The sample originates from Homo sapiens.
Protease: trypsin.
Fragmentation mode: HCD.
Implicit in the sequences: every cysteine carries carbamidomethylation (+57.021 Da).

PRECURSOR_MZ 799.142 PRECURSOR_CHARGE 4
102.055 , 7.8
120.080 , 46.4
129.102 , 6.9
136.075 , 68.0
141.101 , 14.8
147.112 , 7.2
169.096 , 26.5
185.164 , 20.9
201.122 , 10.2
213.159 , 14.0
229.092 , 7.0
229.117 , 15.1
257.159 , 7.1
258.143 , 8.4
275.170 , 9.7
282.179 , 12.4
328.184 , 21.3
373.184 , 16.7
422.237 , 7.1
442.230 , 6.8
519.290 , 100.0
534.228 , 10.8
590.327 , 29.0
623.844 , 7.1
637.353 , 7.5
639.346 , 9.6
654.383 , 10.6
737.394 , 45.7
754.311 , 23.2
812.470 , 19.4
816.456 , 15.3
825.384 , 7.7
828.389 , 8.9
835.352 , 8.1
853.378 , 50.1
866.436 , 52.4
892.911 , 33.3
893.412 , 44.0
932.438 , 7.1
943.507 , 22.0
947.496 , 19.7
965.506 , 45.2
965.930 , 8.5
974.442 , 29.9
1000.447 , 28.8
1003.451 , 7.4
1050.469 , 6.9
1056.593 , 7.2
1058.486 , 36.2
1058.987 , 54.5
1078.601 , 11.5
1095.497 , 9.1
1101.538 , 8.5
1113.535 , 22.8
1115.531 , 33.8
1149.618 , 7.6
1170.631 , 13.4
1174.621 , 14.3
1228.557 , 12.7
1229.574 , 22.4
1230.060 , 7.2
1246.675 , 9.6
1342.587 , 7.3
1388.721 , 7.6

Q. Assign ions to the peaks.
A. 147.112 [y1], 275.170 [y2], 422.237 [y3], 519.290 [y4], 590.327 [y5], 737.394 [y6], 866.436 [y7], 965.506 [y8], 1149.618 [y10], 1246.675 [y11], 623.844 [y11++], 534.228 [b4], 754.311 [b6], 853.378 [b7], 1000.447 [b8], 1113.535 [b9], 1228.557 [b10], 1342.587 [b11], 828.389 [b14++], 892.911 [b15++], 974.442 [b16++], 1058.486 [b18++], 129.102 [y1-H2O], 257.159 [y2-H2O], 258.143 [y2-NH3], 947.496 [y8-H2O], 965.930 [b16-NH3++], 825.384 [a7], 141.101 [int. PA-CO], 169.096 [int. PA], 185.164 [int. IV-CO], 201.122 [int. LD-CO], 213.159 [int. IV], 229.117 [int. LD], 282.179 [int. PAI], 373.184 [int. PFQ], 102.055 [imm(E)], 120.080 [imm(F)], 136.075 [imm(Y)], 893.412 [b15++ 13C], 1058.987 [b18++ 13C]

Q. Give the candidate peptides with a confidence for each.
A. DRFDGYVFLDNKGQEYPAIVEFAPFQK
Probability correct: 0.99

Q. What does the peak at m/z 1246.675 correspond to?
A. Peak m/z 1246.675 -> y11: the last 11 residues (PAIVEFAPFQK), charge 1+.

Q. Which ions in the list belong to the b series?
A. b4, b6, b7, b8, b9, b10, b11, b14, b15, b16 and b18.

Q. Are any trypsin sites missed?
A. The missed-cleavage count is 2, with no cut after R2 and K12.